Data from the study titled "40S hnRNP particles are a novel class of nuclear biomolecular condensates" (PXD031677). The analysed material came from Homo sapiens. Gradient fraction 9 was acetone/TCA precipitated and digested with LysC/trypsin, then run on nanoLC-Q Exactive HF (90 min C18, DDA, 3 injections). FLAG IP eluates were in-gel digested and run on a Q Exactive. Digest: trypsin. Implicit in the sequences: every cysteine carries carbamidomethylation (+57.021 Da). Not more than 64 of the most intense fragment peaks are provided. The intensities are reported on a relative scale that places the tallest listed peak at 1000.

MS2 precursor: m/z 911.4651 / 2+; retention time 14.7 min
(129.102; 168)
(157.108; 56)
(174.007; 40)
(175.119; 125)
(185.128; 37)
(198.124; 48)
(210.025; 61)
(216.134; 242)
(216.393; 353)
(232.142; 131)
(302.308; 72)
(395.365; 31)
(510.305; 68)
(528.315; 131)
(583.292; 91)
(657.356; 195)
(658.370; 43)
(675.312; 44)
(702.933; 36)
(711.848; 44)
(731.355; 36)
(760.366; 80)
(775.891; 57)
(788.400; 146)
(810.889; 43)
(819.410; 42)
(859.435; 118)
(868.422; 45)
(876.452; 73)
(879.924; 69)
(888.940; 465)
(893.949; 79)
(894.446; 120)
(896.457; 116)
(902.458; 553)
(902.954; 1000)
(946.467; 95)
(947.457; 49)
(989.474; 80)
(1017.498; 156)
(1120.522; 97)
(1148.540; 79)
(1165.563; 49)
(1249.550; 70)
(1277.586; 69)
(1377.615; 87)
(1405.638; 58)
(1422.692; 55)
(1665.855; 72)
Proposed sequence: ALSKQEMASASSSQR[+28.0313]GR
ID confidence: 0.55
Alternatives: none close
Neutral mass: 1820.916 Da
Assignments:
(129.102; 168) unknown
(157.108; 56) y1-H2O+
(174.007; 40) unknown
(175.119; 125) y1+
(185.128; 37) b2+
(198.124; 48) internal-SK-H2O
(210.025; 61) unknown
(216.134; 242) internal-SK
(216.393; 353) unknown
(232.142; 131) y2+
(302.308; 72) unknown
(395.365; 31) unknown
(510.305; 68) b5-H2O+
(528.315; 131) b5+
(583.292; 91) y11++
(657.356; 195) b6+
(658.370; 43) unknown
(675.312; 44) unknown
(702.933; 36) unknown
(711.848; 44) y13++
(731.355; 36) unknown
(760.366; 80) unknown
(775.891; 57) y14++
(788.400; 146) b7+
(810.889; 43) y15-NH3++
(819.410; 42) y15++
(859.435; 118) b8+
(868.422; 45) unknown
(876.452; 73) y8+
(879.924; 69) unknown
(888.940; 465) unknown
(893.949; 79) unknown
(894.446; 120) unknown
(896.457; 116) unknown
(902.458; 553) precursor-H2O++
(902.954; 1000) precursor-NH3++
(946.467; 95) b9+
(947.457; 49) unknown
(989.474; 80) unknown
(1017.498; 156) b10+
(1120.522; 97) unknown
(1148.540; 79) y11-NH3+
(1165.563; 49) y11+
(1249.550; 70) unknown
(1277.586; 69) y12-NH3+
(1377.615; 87) unknown
(1405.638; 58) y13-NH3+
(1422.692; 55) y13+
(1665.855; 72) unknown